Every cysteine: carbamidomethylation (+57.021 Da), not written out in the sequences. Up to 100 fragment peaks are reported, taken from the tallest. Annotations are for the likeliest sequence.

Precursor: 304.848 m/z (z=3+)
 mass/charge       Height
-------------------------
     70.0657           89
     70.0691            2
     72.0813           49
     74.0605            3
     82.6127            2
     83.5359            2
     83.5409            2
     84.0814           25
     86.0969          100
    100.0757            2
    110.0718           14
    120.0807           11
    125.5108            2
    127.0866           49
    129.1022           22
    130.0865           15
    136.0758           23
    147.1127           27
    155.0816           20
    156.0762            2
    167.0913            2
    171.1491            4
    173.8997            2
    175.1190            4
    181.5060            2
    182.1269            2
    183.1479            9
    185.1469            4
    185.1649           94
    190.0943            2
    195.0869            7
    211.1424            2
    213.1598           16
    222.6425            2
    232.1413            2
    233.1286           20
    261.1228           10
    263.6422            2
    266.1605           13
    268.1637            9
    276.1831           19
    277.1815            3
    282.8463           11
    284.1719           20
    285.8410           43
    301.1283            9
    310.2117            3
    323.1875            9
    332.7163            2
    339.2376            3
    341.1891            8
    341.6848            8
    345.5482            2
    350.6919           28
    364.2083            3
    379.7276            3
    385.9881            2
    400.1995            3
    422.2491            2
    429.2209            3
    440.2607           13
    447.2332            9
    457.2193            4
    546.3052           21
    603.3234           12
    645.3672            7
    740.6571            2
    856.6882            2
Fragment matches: 70.0657 = imm. P; 72.0813 = imm. V; 74.0605 = y1++; 84.0814 = imm. K-NH3; 86.0969 = imm. L/I; 110.0718 = imm. H; 127.0866 = a2; 129.1022 = y1-H2O; 130.0865 = y1-NH3; 136.0758 = imm. Y; 147.1127 = y1; 155.0816 = b2; 183.1479 = internal PL-CO; 185.1649 = internal LV-CO; 211.1424 = internal PL; 213.1598 = internal LV; 266.1605 = y2-H2O; 268.1637 = b3; 284.1719 = y2; 285.8410 = y7+++; 301.1283 = internal YH; 310.2117 = internal PLV; 323.1875 = y5++; 379.7276 = y6++; 400.1995 = internal VYH; 429.2209 = y3-H2O; 447.2332 = y3; 546.3052 = y4; 645.3672 = y5
First choice: GPLVVYHK [0.99]
Molecular formula: C44H69N11O10; Cleavages seen: 7 of 7; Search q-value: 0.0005; Protein match: Large ribosomal subunit protein uL4 C-terminal domain-containing protein (PSYICH_LOCUS5565, A0A9P0CRF0); Location: 209-216; Observed mass: 911.522 Da; Order not shown by the fragments: none

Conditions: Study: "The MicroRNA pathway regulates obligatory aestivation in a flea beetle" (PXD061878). The sample was sourced from Psylliodes chrysocephalus. Sample details: material: whole body, adult females (pool of 4). The protease here was trypsin. Setup: Q Exactive, HCD.